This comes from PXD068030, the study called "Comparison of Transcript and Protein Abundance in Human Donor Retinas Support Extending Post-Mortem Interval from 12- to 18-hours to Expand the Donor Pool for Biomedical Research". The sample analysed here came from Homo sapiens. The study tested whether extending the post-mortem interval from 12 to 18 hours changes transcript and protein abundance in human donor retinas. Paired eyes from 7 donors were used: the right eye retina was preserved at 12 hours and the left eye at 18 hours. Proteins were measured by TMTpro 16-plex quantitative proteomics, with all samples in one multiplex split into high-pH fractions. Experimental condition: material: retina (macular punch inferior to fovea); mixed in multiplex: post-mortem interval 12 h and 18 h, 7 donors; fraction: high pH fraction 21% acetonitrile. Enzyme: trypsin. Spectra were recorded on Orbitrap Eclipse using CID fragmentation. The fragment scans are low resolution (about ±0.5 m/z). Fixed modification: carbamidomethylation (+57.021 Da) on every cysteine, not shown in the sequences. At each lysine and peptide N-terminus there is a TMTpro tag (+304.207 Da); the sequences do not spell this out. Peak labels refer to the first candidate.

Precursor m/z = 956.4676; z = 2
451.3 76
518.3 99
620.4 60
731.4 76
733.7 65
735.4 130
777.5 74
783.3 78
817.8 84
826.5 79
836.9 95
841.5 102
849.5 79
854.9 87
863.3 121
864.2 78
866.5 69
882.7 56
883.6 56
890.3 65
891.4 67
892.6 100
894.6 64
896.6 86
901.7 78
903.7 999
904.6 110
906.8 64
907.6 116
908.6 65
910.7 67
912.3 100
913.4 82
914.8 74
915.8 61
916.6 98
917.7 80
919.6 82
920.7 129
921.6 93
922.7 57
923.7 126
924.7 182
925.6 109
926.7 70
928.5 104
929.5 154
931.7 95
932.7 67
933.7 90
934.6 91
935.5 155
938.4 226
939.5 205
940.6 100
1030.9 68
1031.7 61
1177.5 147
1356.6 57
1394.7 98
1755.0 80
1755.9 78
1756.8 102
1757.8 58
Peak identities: 518.3: y4 | 1177.5: y10 | 620.4: b3 | 735.4: b4 | 866.5: b5 | 923.7: b6 | 1394.7: b10
Best match: MALDMGNEIDTQNR
Assignment confidence: 60%
Next best: something unlisted, 40%
Measured neutral mass: 1910.921 Da